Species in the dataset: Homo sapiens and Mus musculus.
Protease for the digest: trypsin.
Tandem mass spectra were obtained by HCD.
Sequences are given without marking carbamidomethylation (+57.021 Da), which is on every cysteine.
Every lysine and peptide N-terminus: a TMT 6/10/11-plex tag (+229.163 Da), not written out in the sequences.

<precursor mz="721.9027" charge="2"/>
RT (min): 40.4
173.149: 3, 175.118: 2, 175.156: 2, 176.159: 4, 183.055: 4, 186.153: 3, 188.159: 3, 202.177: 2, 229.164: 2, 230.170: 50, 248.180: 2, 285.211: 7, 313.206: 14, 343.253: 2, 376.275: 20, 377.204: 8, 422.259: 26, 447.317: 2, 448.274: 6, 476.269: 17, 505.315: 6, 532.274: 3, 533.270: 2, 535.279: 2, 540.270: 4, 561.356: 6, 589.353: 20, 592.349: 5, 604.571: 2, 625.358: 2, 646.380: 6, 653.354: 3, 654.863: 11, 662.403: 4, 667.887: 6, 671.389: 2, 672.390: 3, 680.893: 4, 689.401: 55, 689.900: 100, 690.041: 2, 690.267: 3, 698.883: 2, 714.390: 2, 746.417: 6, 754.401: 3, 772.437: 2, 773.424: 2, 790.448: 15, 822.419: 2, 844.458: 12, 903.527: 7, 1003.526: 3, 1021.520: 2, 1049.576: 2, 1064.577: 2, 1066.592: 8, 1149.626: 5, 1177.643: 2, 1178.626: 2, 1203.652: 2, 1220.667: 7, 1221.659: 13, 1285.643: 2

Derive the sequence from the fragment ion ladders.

In neutral form, the 2+ precursor at m/z 721.9027 has a mass of 1441.791 Da.

y ladder (C-terminus first), start = water + proton (19.018):
y1 376.275: +357.257 = K(+229.16)
y2 505.315: +129.040 = E
y3 592.349: +87.034 = S
y4 689.401: +97.052 = P
y5 790.448: +101.047 = T
y6 903.527: +113.079 = L/I
y7 1066.592: +163.065 = Y
Going from the last y ion to the whole peptide (MH+): 376.21 = M(+15.99) with the terminal +229.16

From the N-terminus, the b series, with one proton (1.007) as its origin:
b1 377.204: +376.197 = M(+15.99) with the terminal +229.16
b2 540.270: +163.066 = Y
b3 653.354: +113.084 = L/I
b4 754.401: +101.047 = T

With a calculated mass of 1441.789 Da, M(+15.99)YLTPSEK is the matched peptide. These steps cannot tell L from I.

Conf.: 0.99
Fragment matches:
230.170,intact tag
376.275,y1
377.204,b1
476.269,b2-CH4SO
505.315,y2
540.270,b2
589.353,b3-CH4SO
592.349,y3
625.358,a3
653.354,b3
671.389,y4-H2O
689.401,y4
689.900,precursor-CH4SO++
754.401,b4
772.437,y5-H2O
773.424,y5-NH3
790.448,y5
903.527,y6
1003.526,b7-CH4SO
1049.576,y7-NH3
1066.592,y7